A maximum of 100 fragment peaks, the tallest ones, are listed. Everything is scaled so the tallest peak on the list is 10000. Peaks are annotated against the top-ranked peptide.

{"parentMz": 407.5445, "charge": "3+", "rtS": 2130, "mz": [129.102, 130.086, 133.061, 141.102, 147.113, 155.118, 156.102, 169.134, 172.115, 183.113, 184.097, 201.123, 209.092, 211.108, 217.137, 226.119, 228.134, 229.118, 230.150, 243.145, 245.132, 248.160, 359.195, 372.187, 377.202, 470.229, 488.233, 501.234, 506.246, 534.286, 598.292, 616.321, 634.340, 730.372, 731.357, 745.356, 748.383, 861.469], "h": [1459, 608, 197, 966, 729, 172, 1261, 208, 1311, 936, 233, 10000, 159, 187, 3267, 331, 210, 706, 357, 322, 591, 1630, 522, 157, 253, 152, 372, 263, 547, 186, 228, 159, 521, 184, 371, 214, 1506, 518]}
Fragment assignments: {"y1": 147.11, "y2": 248.16, "y3": 377.20, "y4": 506.25, "y5": 634.34, "y6": 748.38, "y7": 861.47, "b2": 229.12, "y1-18": 129.10, "y1-17": 130.09, "y2-18": 230.15, "y3-18": 359.20, "y4-18": 488.23, "y6-18": 730.37, "y6-17": 731.36, "b2-18": 211.11, "a2": 201.12, "int(IM-28)": 217.14, "int(LN)": 228.13, "int(NK)": 243.15, "int(IM)": 245.13, "int(NKE)": 372.19, "int(NKEE)": 501.23}
Candidates:
  DIMLNKEETK, probability 99%
Mods: none; Chemical formula: C51H89N13O19S; Intensity explained: 79%; Bond coverage: 8 of 9; Protein's organism: Homo sapiens; Observed mass: 1219.612 Da; Residues the ladder does not order: D1-I2

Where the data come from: In terms of species, the sample is from Homo sapiens. The sample was digested using trypsin. Fragmentation was carried out by HCD.